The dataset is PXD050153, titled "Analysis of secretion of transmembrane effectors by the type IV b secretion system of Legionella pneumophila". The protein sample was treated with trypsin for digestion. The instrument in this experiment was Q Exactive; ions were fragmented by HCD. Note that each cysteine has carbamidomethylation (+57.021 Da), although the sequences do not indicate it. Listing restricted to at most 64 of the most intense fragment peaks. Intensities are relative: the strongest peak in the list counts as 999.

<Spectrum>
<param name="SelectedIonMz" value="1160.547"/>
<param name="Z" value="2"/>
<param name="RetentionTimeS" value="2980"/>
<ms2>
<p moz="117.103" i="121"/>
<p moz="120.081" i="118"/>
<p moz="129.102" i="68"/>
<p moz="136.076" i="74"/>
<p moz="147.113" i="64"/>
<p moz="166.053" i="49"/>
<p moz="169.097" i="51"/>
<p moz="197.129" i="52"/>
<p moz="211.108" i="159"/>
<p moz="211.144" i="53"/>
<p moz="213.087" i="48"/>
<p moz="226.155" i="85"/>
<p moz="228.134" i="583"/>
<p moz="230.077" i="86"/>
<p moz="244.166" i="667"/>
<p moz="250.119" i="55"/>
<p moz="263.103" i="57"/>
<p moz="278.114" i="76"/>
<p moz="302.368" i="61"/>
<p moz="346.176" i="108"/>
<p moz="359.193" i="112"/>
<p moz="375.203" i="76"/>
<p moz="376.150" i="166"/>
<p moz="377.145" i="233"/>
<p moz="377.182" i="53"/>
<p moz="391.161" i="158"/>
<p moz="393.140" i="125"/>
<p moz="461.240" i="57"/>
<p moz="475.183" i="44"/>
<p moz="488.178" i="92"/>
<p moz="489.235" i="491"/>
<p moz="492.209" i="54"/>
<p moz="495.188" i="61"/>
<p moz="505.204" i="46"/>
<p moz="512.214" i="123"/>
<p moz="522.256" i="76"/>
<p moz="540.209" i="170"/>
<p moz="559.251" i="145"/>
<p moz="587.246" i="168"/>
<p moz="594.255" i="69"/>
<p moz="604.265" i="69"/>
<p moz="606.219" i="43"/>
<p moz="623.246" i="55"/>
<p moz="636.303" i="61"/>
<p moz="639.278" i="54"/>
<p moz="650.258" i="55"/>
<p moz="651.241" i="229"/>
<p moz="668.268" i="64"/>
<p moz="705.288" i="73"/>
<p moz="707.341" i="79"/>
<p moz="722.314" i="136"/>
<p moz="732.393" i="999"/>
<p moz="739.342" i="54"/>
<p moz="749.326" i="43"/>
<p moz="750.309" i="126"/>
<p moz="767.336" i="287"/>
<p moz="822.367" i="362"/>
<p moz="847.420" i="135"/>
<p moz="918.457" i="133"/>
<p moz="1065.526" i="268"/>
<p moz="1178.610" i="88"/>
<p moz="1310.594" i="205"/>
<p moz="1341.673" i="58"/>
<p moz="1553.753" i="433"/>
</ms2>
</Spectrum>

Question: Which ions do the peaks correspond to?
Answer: 120.081 (immonium F); 129.102 (y1-H2O); 136.076 (immonium Y); 147.113 (y1); 211.108 (b2-NH3); 211.144 (internal PL); 213.087 (internal PD); 226.155 (y2-H2O); 228.134 (b2); 230.077 (internal DN); 244.166 (y2); 250.119 (internal NY-CO); 263.103 (internal FD); 278.114 (internal NY); 359.193 (y3); 375.203 (b3); 376.150 (internal YPD); 377.145 (internal FDN); 391.161 (internal QFD); 393.140 (internal DNY); 489.235 (internal PDYI); 505.204 (internal QFDN); 522.256 (y4); 540.209 (internal FDNY); 587.246 (b5-NH3); 636.303 (internal PDYIF); 707.341 (internal PDYIFA); 732.393 (y6); 739.342 (a6); 749.326 (b6-H2O); 750.309 (b6-NH3); 767.336 (b6); 847.420 (y7); 918.457 (y8); 1065.526 (y9); 1178.610 (y10); 1341.673 (y11); 1553.753 (y13)

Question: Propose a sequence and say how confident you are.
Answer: VQFDNYPDYIFADPLYDPK
Certainty: confident
Also possible: none in contention

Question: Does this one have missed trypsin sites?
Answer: Missed sites: 0.

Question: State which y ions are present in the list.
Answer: y1, y2, y3, y4, y6, y7, y8, y9, y10, y11 and y13.